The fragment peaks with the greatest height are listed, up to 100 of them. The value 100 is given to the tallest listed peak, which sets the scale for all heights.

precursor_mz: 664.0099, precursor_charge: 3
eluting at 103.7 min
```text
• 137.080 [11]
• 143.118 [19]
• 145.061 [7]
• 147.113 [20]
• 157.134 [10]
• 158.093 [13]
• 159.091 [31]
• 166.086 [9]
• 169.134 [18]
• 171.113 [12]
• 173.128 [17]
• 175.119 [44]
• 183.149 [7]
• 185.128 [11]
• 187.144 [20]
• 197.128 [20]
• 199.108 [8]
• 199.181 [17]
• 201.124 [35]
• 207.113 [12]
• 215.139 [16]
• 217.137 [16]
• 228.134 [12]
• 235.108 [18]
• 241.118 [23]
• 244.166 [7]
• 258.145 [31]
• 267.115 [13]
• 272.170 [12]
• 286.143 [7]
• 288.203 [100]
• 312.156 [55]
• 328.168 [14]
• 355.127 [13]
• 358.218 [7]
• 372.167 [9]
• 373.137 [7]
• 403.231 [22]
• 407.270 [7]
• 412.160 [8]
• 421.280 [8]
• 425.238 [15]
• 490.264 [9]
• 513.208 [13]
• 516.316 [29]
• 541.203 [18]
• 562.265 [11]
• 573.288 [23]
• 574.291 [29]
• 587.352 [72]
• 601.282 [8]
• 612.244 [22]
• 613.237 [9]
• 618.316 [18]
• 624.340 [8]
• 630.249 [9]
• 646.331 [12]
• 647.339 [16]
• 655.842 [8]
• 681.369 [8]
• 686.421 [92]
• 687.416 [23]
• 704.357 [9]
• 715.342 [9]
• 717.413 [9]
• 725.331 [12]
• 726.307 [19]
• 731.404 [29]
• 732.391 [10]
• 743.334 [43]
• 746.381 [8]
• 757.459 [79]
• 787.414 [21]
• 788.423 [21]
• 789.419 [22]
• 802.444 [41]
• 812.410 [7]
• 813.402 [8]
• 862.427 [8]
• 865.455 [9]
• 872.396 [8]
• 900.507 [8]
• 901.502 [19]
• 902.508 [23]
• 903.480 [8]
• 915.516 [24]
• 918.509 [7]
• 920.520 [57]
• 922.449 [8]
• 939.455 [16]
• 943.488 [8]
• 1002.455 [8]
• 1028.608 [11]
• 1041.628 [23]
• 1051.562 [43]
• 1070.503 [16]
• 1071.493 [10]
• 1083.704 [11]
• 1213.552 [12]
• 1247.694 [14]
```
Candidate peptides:
#1 EENWALPVMYAVALDLR, probability 99%
PTMs: none
Formula: C91H140N22O26S
Calculated mass: 1989.0030 Da
Organism: Homo sapiens
Measured neutral mass: 1989.008 Da
Annotation: 288.203 is y2 | 686.421 is y6 | 757.459 is y7 | 587.352 is y5 | 920.520 is y8 | 175.119 is y1 | 743.334 is b6 | 1051.562 is y9 | 159.091 is imm(W) | 516.316 is y4 | 902.508 is y8-H2O | 403.231 is y3 | 612.244 is b5-H2O | 197.128 is int PV | 726.307 is b6-NH3 | 143.118 is int AV-CO | 541.203 is b4-H2O | 169.134 is int PV-CO | 235.108 is int YA | 939.455 is b8 | 1070.503 is b9 | 328.168 is int PVM | 1247.694 is y11 | 355.127 is b3-H2O | 158.093 is y1-NH3 | 725.331 is b6-H2O | 207.113 is int YA-CO | 171.113 is int AV | 185.128 is int AL | 157.134 is int AL-CO | 372.167 is int NWA | 630.249 is b5 | 715.342 is a6 | 624.340 is y11^2 | 373.137 is b3

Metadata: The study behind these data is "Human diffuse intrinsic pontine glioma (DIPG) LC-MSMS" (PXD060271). The sample was prepared from Homo sapiens. Proteins were proteolysed with trypsin. The spectra come from Q Exactive HF, and fragmentation was by HCD.